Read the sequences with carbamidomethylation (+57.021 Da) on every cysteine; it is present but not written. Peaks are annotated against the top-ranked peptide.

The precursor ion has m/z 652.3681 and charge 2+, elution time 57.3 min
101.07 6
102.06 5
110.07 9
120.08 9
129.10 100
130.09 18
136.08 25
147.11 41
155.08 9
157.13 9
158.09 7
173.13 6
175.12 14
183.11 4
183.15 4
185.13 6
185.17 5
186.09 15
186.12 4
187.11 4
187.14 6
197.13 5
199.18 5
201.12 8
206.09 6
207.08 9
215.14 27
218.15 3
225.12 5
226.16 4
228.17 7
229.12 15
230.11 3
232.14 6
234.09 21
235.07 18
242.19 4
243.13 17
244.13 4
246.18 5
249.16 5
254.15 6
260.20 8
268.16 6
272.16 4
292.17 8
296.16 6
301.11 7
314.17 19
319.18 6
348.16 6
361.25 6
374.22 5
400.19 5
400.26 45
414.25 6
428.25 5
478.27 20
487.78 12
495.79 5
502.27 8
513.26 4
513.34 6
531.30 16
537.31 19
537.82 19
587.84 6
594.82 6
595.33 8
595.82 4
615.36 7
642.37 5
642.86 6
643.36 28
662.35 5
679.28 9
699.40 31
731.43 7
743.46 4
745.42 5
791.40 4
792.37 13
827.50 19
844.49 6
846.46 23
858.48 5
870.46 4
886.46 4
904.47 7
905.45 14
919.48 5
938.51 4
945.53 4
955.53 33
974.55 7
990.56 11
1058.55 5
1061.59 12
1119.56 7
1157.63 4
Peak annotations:
147.11 y1
246.18 y2
400.26 y4
513.34 y5
699.40 y7
827.50 y8
414.25 y8(2+)
990.56 y9
495.79 y9(2+)
1061.59 y10
531.30 y10(2+)
587.84 y11(2+)
243.13 b2
314.17 b3
662.35 b6
791.40 b7
904.47 b8
1058.55 b10
1157.63 b11
129.10 y1-18
130.09 y1-17
228.17 y2-18
225.12 b2-18
296.16 b3-18
886.46 b8-18
102.06 a1
215.14 a2
643.36 precursor-18(2+)
254.15 internal PGV
268.16 internal IPG
428.25 internal KGQ(+0.98)I
136.08 Imm-Y
Match: ELAYKGQ(+0.98)IPGVK
Certainty: 99%
Elemental formula: C60H98N14O18
Theoretical neutral mass: 1302.7184 Da
Error: +2.5 ppm
Share of listed intensity explained: 48%
Backbone bonds with an ion: 10 of 11
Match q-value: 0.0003
Neutral mass: 1302.722 Da

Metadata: Protein cleavage by trypsin.